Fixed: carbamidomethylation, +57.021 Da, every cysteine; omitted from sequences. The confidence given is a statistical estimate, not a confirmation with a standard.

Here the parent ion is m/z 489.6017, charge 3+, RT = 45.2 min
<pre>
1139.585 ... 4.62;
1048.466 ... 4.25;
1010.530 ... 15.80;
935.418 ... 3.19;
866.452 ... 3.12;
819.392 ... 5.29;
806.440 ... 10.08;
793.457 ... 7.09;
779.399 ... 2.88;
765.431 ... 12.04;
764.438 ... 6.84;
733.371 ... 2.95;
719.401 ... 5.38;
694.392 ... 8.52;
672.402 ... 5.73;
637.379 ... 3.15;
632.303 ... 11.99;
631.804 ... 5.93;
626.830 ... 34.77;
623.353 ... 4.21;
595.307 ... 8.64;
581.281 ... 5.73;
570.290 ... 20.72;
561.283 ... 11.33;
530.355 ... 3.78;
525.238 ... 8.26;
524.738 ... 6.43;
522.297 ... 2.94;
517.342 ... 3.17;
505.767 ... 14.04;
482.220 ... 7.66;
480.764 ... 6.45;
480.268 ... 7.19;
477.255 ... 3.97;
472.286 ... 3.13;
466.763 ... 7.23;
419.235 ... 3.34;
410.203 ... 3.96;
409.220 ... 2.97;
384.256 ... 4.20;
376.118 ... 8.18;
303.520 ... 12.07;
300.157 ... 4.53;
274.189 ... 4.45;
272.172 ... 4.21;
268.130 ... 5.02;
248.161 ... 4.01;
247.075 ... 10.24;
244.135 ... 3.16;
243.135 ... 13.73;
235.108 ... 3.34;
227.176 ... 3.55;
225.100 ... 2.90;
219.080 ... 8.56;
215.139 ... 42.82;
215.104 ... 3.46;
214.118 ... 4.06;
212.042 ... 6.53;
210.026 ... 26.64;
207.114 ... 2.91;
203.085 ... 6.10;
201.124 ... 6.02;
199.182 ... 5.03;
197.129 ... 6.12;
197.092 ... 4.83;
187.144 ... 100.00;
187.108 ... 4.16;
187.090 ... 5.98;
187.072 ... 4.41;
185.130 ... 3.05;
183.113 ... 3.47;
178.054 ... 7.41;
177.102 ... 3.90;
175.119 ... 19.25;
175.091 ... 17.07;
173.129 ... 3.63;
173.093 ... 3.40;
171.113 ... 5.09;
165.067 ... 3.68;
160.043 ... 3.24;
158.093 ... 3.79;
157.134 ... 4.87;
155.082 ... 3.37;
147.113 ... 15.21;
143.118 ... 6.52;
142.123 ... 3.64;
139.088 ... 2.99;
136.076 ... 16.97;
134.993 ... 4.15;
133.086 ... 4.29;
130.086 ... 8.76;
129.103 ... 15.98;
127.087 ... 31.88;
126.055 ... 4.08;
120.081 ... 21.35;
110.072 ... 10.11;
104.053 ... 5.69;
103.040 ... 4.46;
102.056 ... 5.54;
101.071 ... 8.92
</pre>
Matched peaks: a2 at 187.144; b2 at 215.139; y11++ at 626.830; imm F at 120.081; y10++ at 570.290; y1-H2O at 129.103; y9 at 1010.530; y1 at 147.113; y9++ at 505.767; y10-H2O++ at 561.283; y7 at 806.440; y1-NH3 at 130.086; b2-H2O at 197.129; imm E at 102.056; y6 at 719.401; y10 at 1139.585; int IEG at 300.157; y2 at 248.161; y8++ at 477.255; y4 at 517.342
Suggested sequence: TLIEGFSSDRITK, 0.99
Modified residues: none | Calculated monoisotopic mass: 1465.7777 Da | Backbone bonds with an ion: 9 of 12 | Precursor neutral mass: 1465.783 Da | Order taken from the database: T1-L2, S8-D9, R10-I11

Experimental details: The specimen is from Cohnella sp. Culture supernatants in LDS buffer, short NuPAGE run, in-gel trypsin digestion; nanoLC C18 110 min gradient on Q Exactive HF-X, positive DDA HCD; MaxQuant LFQ. Conditions of this sample: strain: 56 VKM B-36720; genome: JAZDQE000000000; material: culture supernatant (secretome); extract: in-gel tryptic digest. The proteins had been digested by trypsin. MS/MS fragmentation: HCD.